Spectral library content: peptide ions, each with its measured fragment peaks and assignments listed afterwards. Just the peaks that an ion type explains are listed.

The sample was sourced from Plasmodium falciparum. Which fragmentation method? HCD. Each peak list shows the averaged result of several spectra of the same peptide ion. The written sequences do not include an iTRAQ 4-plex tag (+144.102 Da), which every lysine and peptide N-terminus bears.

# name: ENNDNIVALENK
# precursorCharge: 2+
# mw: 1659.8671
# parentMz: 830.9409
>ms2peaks
145.109=100 tag ion;291.216=69 y1;731.310=61 b5;405.259=58 y2;617.267=50 b4
718.424=48 y5;844.395=43 b6;274.153=36 b1;817.492=35 y6;647.388=33 y4
534.304=30 y3;822.432=29 precursor-17(2+);246.158=22 a1;943.464=18 b7;388.197=16 b2
502.240=15 b3;1014.501=15 b8;714.284=14 b5-17;816.401=14 a6;516.292=14 y3-18
1044.621=11 y8;388.233=10 y2-17;827.373=10 b6-17;228.135=9 internal NI;343.162=8 internal DNI
230.078=7 internal ND;930.579=7 y7
$$$$
P(correct): 0.99